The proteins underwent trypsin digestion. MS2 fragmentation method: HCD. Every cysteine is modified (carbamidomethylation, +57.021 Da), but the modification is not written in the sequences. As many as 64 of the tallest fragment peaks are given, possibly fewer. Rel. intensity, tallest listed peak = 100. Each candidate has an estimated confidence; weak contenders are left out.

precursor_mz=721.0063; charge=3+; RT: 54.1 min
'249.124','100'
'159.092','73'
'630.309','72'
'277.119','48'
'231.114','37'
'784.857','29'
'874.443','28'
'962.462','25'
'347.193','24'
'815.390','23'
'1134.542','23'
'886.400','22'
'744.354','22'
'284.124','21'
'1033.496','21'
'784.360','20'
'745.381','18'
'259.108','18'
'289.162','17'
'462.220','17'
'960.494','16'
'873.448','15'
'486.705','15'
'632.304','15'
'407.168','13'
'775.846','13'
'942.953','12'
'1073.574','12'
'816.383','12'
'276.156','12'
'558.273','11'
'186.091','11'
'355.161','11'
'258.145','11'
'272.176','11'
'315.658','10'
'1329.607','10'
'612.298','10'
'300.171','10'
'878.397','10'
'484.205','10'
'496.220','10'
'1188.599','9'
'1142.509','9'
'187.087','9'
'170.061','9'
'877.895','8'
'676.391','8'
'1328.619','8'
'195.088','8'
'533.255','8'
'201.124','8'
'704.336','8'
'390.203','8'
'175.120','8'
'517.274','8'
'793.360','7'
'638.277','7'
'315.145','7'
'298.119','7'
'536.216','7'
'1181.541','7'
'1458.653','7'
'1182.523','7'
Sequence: EFLWQEGHTAFANPADAEK - 99%
Modifications: none
Elemental formula: C98H137N25O31
Theoretical neutral mass: 2159.9912 Da
Mass error: +2.7 ppm
Matched intensity: 70%
Bond coverage: 15 of 18
Residues the ladder does not order: E1-F2, G7-H8, E18-K19
Matched peaks:
immonium W 159.092
int. GH 195.088
a2 249.124
y2-H2O 258.145
b2-H2O 259.108
int. LW-CO 272.176
y2 276.156
b2 277.119
int. PAD 284.124
int. LW 300.171
int. WQ 315.145
y6++ 315.658
y3 347.193
int. PADA 355.161
b3 390.203
y4 462.220
int. PADAE 484.205
y5 533.255
b4-H2O 558.273
y6-H2O 612.298
y6 630.309
b5 704.336
y7 744.354
y15-H2O++ 784.360
y15-NH3++ 784.857
y15++ 793.360
y8 815.390
y16-NH3++ 877.895
y16-NH3++ iso1 878.397
y16++ 886.400
y17++ 942.953
y9 962.462
y10 1033.496
y11 1134.542
b10-H2O 1181.541
b10-NH3 1182.523
y13 1328.619
b11-NH3 1329.607